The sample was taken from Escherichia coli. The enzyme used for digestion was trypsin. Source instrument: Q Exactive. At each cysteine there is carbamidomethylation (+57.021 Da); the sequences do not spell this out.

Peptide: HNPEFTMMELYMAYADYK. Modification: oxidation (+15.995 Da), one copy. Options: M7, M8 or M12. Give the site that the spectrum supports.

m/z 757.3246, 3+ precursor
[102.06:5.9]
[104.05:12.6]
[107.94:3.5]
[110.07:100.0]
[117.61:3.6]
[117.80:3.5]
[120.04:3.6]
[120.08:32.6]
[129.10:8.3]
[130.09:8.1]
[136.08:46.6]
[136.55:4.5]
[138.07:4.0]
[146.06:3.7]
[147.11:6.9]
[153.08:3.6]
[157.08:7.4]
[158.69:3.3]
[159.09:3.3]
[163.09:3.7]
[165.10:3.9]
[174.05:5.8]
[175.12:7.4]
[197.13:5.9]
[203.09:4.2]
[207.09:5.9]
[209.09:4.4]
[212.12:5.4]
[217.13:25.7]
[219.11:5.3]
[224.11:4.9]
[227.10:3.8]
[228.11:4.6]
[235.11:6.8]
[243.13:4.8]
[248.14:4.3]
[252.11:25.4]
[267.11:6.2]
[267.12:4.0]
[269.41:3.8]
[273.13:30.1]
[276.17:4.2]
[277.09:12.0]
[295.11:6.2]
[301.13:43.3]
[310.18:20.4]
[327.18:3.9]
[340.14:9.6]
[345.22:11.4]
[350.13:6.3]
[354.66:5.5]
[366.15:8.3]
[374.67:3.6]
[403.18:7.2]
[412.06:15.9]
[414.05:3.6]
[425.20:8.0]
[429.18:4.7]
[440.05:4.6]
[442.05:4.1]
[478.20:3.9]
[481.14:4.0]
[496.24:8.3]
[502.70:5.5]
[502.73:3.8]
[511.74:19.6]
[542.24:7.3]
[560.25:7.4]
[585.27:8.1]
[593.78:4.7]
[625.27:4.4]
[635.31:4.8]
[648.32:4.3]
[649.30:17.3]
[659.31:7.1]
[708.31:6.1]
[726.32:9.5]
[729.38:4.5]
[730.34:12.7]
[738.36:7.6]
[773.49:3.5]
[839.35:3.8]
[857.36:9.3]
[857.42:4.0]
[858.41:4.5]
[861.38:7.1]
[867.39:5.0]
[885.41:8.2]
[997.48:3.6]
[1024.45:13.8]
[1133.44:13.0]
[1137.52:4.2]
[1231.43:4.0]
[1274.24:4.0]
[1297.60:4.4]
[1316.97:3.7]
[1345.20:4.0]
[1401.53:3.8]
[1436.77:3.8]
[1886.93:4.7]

b_7^2+ at 429.18 and b_7 at 857.36 will fit M8 but will not fit M7. There is a fit between y_7 at 861.38, y_8 at 1024.45 and b_9 at 1133.44 and M8, and none between y_7 at 861.38, y_8 at 1024.45 and b_9 at 1133.44 and M12. The position is M8, as in HNPEFTMM[Oxidation]ELYMAYADYK.

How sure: 99%
Peak assignments:
y_1 147.11
y_2 310.18
y_3 425.20
y_4 496.24
y_5 659.31
y_6 730.34
y_7 861.38
y_8 1024.45
y_9 1137.52
b_2 252.11
b_4 478.20
b_5 625.27
b_6 726.32
b_7 857.36
b_7^2+ 429.18
b_8^2+ 502.70
b_9 1133.44
y_1-18 129.10
y_1-17 130.09
b_6-18 708.31
b_6-18^2+ 354.66
b_7-18 839.35
a_2 224.11
internal MA 203.09
internal PE-18 209.09
internal PE 227.10
internal AY 235.11
internal EL 243.13
internal YM-28 267.12
internal M[Oxidation]E 277.09
internal YM 295.11
internal YAD 350.13
internal YMA 366.15
imm. E 102.06
imm. M 104.05
imm. H 110.07
imm. F 120.08
imm. Y 136.08